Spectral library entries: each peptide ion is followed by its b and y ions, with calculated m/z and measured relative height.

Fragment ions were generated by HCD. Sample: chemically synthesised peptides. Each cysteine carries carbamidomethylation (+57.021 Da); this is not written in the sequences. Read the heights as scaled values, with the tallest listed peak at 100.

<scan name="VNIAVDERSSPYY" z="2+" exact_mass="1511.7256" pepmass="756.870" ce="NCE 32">
<mz_array>182.081 214.119 327.203 345.145 398.240 442.197 529.229 536.275 593.772 772.362 897.479 901.405 984.511 1016.432 1071.543 1115.500 1186.537 1299.622 1331.659 1413.664</mz_array>
<intensity_array>17 100 27 7 12 20 2 2 2 5 3 32 3 33 18 33 54 17 2 2</intensity_array>
<annotation>"y1" "b2" "b3" "y2" "b4" "y3" "y4" "b10++" "y10++" "y6" "b8" "y7" "b9" "y8" "b10" "y9" "y10" "y11" "b12" "y12"</annotation>
</scan>

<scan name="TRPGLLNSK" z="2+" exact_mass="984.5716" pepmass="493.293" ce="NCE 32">
<mz_array>147.113 234.145 258.156 263.161 319.703 348.188 364.719 376.724 412.230 420.240 442.769 461.272 525.314 574.356 631.377 638.398 728.430 752.441 839.473</mz_array>
<intensity_array>61 75 61 2 2 34 15 12 6 4 4 13 60 2 5 90 73 100 35</intensity_array>
<annotation>"y1" "y2" "b2" "b5++" "b6++" "y3" "y7++" "b7++" "b4" "b8++" "y8++" "y4" "b5" "y5" "y6" "b6" "y7" "b7" "b8"</annotation>
</scan>

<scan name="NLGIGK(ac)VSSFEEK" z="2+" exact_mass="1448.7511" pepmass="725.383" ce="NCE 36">
<mz_array>147.113 228.134 276.155 285.156 398.240 405.198 455.261 498.256 552.266 639.298 726.330 825.399 995.504 1052.526 1165.610 1222.631</mz_array>
<intensity_array>5 100 12 42 7 8 1 1 13 15 41 28 7 41 5 17</intensity_array>
<annotation>"y1" "b2" "y2" "b3" "b4" "y3" "b5" "y8++" "y4" "y5" "y6" "y7" "y8" "y9" "y10" "y11"</annotation>
</scan>

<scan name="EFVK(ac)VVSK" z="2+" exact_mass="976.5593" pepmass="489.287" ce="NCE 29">
<mz_array>147.113 234.145 277.118 301.697 333.213 351.231 424.766 432.282 546.292 602.387 701.456 848.524</mz_array>
<intensity_array>20 44 16 12 37 38 6 51 3 100 62 2</intensity_array>
<annotation>"y1" "y2" "b2" "y5++" "y3" "y6++" "y7++" "y4" "b4" "y5" "y6" "y7"</annotation>
</scan>

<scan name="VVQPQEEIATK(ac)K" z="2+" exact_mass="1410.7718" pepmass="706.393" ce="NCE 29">
<mz_array>199.144 317.218 327.203 418.266 489.303 494.769 543.295 602.387 607.325 731.430 860.472 923.483 988.531 1085.584 1213.642</mz_array>
<intensity_array>22 8 25 10 17 1 52 9 6 7 9 1 4 100 5</intensity_array>
<annotation>"b2" "y2" "b3" "y3" "y4" "y8++" "y9++" "y5" "y10++" "y6" "y7" "b8" "y8" "y9" "y10"</annotation>
</scan>

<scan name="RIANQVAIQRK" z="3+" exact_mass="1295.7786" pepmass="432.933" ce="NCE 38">
<mz_array>147.113 171.118 228.140 270.192 272.682 292.169 303.214 308.200 341.230 431.272 455.272 544.357 583.331 615.394 682.399 714.462 753.437</mz_array>
<intensity_array>10 3 13 33 5 7 7 4 39 28 72 33 84 100 7 16 4</intensity_array>
<annotation>"y1" "b3++" "b4++" "b2" "y4++" "b5++" "y2" "y5++" "b3" "y3" "b4" "y4" "b5" "y5" "b6" "y6" "b7"</annotation>
</scan>

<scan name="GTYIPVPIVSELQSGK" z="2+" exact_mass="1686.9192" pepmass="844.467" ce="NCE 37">
<mz_array>159.076 204.134 291.166 322.140 419.225 435.224 529.298 532.309 661.352 748.384 847.452 960.536 1057.589 1156.625 1253.710</mz_array>
<intensity_array>5 5 24 62 24 5 16 43 16 62 54 11 100 5 62</intensity_array>
<annotation>"b2" "y2" "y3" "b3" "y4" "b4" "y10++" "y5" "y6" "y7" "y8" "y9" "y10" "b11" "y12"</annotation>
</scan>

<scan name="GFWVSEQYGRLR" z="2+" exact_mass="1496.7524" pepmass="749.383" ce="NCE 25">
<mz_array>175.119 205.097 288.203 391.176 396.727 444.304 461.249 490.245 501.326 504.765 554.299 577.277 647.339 664.389 706.320 792.448 834.378 1008.522 1107.591 1210.564 1323.648</mz_array>
<intensity_array>80 7 19 100 46 4 4 30 12 14 12 10 45 11 9 38 6 23 10 20 49</intensity_array>
<annotation>"y1" "b2" "y2" "b3" "y6++" "y3" "y7++" "b4" "y4" "y8++" "y9++" "b5" "y10++" "y5" "b6" "y6" "b7" "y8" "y9" "b10" "b11"</annotation>
</scan>

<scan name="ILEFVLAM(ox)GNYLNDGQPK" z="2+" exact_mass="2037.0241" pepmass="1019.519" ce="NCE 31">
<mz_array>147.113 227.175 244.166 356.218 372.224 429.246 503.286 544.273 602.355 658.315 662.304 715.439 718.846 771.400 786.476 933.511 934.463 1048.506 1105.527 1252.563 1267.639 1323.600 1436.684 1535.752</mz_array>
<intensity_array>13 87 100 85 2 55 46 24 53 43 6 9 3 34 10 2 27 19 89 48 3 75 66 13</intensity_array>
<annotation>"y1" "b2" "y2" "b3" "y3" "y4" "b4" "y5" "b5" "y6" "y12++" "b6" "y13++" "y7" "b7" "b8" "y8" "y9" "y10" "y11" "b11" "y12" "y13" "y14"</annotation>
</scan>

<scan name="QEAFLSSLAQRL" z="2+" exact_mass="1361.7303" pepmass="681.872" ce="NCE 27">
<mz_array>132.102 258.108 288.203 329.146 416.262 444.269 476.214 487.299 517.803 589.298 600.383 616.325 676.330 687.415 774.447 876.446 887.531 1034.599 1105.636 1234.679</mz_array>
<intensity_array>1 27 8 25 10 2 12 26 3 6 13 8 2 37 100 1 53 29 37 4</intensity_array>
<annotation>"y1" "b2" "y2" "b3" "y3" "y8++" "b4" "y4" "y9++" "b5" "y5" "b11++" "b6" "y6" "y7" "b8" "y8" "y9" "y10" "y11"</annotation>
</scan>

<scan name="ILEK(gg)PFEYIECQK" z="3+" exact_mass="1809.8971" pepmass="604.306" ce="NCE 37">
<mz_array>147.113 227.175 275.171 339.168 356.218 435.202 486.263 564.245 598.356 607.282 677.329 728.350 840.392 969.435 971.520 1116.503 1134.583 1213.556</mz_array>
<intensity_array>13 39 19 5 5 73 8 100 5 8 68 11 64 27 5 15 3 68</intensity_array>
<annotation>"y1" "b2" "y2" "y5++" "b3" "y3" "b7++" "y4" "b4" "y9++" "y5" "y10++" "y6" "y7" "b7" "y8" "b8" "y9"</annotation>
</scan>

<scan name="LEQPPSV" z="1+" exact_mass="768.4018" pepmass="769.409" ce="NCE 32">
<mz_array>205.118 243.134 302.171 371.193 399.224</mz_array>
<intensity_array>2 3 22 4 100</intensity_array>
<annotation>"y2" "b2" "y3" "b3" "y4"</annotation>
</scan>

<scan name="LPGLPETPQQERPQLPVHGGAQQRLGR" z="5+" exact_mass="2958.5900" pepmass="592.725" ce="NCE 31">
<mz_array>175.119 211.144 268.166 360.532 381.250 425.906 443.254 471.765 538.638 540.294 589.829 590.671 633.685 638.355 673.857 676.372 708.393 719.058 751.409 785.091 786.412 807.453 828.106 842.954 860.456 941.015</mz_array>
<intensity_array>1 7 55 19 13 4 3 22 1 25 7 3 6 18 1 10 1 7 100 60 12 4 31 4 24 3</intensity_array>
<annotation>"y1" "b2" "b3" "y10+++" "b4" "y12+++" "y8++" "y9++" "y15+++" "y10++" "y11++" "y16+++" "y17+++" "y12++" "b12++" "y18+++" "b7" "y19+++" "y20+++" "y21+++" "b14++" "y15++" "y22+++" "b15++" "y23+++" "b17++"</annotation>
</scan>

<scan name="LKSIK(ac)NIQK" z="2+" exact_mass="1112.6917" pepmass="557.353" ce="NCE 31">
<mz_array>147.113 242.186 275.171 329.218 388.255 500.811 502.298 612.408 672.404 726.451 785.488 839.535 872.520 967.594</mz_array>
<intensity_array>12 20 6 4 3 28 9 2 15 5 13 5 100 4</intensity_array>
<annotation>"y1" "b2" "y2" "b3" "y3" "y8++" "y4" "b5" "y5" "b6" "y6" "b7" "y7" "b8"</annotation>
</scan>